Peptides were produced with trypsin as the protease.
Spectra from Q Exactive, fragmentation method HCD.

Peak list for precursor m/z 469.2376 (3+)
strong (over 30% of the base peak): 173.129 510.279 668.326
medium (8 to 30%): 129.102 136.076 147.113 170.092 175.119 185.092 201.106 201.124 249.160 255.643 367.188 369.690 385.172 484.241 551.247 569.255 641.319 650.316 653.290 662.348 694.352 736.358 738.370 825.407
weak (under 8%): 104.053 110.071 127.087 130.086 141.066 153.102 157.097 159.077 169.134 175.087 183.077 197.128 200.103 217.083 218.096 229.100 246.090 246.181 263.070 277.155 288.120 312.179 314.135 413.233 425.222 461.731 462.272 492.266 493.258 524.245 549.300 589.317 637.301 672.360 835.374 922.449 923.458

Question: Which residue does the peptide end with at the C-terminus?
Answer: That is arginine (R).

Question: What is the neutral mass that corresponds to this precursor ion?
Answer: A neutral mass of 1404.691 Da follows from (m/z − 1.00728) × 3.

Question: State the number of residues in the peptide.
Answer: Its length is 13 residues.

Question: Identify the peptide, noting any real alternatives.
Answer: VPSEAPSPMPTHR
Match confidence: 0.99
Close rivals: n/a

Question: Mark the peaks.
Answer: y4 at 510.279 | b7 at 668.326 | y1 at 175.119 | b7-H2O at 650.316 | y4^2 at 255.643 | y6 at 738.370 | b5 at 484.241 | internal-PSEA at 385.172 | internal-PM-CO at 201.106 | internal-PSEAPS at 569.255 | y7 at 825.407 | y6^2 at 369.690 | internal-PS at 185.092 | y5 at 641.319 | imm. H at 110.071 | internal-SE at 217.083 | b2 at 197.128 | internal-PM at 229.100 | a2 at 169.134 | internal-PSE at 314.135 | y4-H2O at 492.266 | y4-NH3 at 493.258 | internal-PS-CO at 157.097 | y8 13C at 923.458 | y8 at 922.449 | imm. M at 104.053 | y8^2 at 461.731 | y2 at 312.179 | internal-SEA at 288.120

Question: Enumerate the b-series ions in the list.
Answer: b2, b5 and b7.

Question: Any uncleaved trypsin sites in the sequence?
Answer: There are none.